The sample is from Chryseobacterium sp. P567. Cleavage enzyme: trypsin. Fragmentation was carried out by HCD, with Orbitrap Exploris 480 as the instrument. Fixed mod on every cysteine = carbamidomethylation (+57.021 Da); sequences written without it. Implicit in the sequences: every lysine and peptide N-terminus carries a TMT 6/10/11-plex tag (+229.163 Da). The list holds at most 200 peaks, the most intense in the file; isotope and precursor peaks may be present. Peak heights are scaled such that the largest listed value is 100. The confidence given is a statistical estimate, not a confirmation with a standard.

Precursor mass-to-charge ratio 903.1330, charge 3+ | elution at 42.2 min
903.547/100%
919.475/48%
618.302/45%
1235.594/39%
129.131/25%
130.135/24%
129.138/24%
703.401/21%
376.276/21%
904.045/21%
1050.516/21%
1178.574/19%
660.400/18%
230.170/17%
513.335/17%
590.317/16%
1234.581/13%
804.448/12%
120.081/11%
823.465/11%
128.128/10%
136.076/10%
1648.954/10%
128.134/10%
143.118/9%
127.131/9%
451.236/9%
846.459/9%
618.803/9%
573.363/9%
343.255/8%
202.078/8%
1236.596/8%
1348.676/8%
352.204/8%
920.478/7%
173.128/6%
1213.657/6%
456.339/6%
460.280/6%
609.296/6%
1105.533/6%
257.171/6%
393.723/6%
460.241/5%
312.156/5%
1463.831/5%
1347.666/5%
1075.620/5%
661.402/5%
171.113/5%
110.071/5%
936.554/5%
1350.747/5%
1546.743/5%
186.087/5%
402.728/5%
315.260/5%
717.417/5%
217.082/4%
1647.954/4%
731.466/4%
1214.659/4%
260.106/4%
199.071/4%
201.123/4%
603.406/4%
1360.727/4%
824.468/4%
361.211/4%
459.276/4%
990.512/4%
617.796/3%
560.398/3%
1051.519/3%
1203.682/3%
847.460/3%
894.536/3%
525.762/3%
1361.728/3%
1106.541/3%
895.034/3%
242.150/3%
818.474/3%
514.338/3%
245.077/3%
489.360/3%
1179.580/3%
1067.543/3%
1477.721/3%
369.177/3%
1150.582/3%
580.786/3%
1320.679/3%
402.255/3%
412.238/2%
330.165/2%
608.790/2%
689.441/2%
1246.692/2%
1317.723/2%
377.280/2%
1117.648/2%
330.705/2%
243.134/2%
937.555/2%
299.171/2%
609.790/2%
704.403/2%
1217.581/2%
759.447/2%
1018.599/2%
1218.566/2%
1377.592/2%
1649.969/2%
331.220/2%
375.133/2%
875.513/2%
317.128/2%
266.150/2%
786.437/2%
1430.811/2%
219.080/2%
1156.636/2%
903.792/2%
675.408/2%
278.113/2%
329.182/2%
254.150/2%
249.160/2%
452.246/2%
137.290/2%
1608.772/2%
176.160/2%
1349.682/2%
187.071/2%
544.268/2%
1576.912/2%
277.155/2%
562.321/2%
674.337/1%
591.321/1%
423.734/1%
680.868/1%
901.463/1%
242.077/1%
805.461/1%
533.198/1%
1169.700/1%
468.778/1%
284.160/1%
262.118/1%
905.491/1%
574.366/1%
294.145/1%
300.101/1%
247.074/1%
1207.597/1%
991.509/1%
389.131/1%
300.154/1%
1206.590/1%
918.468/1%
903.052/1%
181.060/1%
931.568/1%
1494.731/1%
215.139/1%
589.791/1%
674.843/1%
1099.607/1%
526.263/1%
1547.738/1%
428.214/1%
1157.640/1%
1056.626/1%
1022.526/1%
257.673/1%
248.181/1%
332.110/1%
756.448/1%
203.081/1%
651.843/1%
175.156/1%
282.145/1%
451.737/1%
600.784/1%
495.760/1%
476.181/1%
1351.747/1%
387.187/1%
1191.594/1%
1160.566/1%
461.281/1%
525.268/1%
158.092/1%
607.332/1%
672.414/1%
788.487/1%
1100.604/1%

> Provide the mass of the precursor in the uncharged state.
(m/z − 1.00728) × 3 = 2706.377 Da.

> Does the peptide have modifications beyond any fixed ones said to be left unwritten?
None.

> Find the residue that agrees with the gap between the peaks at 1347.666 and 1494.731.
Gap of 147.065 observed, consistent with residue mass 147.068 for phenylalanine (F).

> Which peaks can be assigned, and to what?
110.071 -> immonium H | 120.081 -> immonium F | 127.131 -> reporter | 128.128 -> reporter | 128.134 -> reporter | 129.131 -> reporter | 129.138 -> reporter | 130.135 -> reporter | 136.076 -> immonium Y | 230.170 -> whole tag | 257.171 -> y2++ | 257.673 -> y2++ iso1 | 262.118 -> FGG internal | 278.113 -> GGY internal | 330.705 -> y3++ | 332.110 -> SDE internal | 361.211 -> b1 | 376.276 -> y1 | 377.280 -> y1 iso1 | 387.187 -> LSGE internal | 389.131 -> EGSD internal | 412.238 -> y4++ | 460.280 -> b2 | 461.281 -> b2 iso1 | 468.778 -> y5++ | 513.335 -> y2 | 514.338 -> y2 iso1 | 573.363 -> b3 | 574.366 -> b3 iso1 | 607.332 -> y8++ | 660.400 -> b4 | 661.402 -> b4 iso1 | 680.868 -> y9++ | 717.417 -> b5 | 805.461 -> y4-H2O | 823.465 -> y4 | 824.468 -> y4 iso1 | 846.459 -> b6 | 847.460 -> b6 iso1 | 936.554 -> y5 | 937.555 -> y5 iso1 | 990.512 -> b8 | 991.509 -> b8 iso1 | 1099.607 -> y6 | 1100.604 -> y6 iso1 | 1105.533 -> b9 | 1106.541 -> b9 iso1 | 1156.636 -> y7 | 1157.640 -> y7 iso1 | 1206.590 -> a10 | 1207.597 -> a10 iso1 | 1213.657 -> y8 | 1214.659 -> y8 iso1 | 1234.581 -> b10 | 1347.666 -> b11 | 1348.676 -> b11 iso1 | 1349.682 -> b11 iso2 | 1360.727 -> y9 | 1361.728 -> y9 iso1 | 1494.731 -> b12 | 1608.772 -> b14

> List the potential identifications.
- MVLSGEGSDELFGGYLYFHK (confidence 0.99)

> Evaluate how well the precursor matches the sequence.
Referenced to the computed m/z of 903.1329, the error is +0.1 ppm.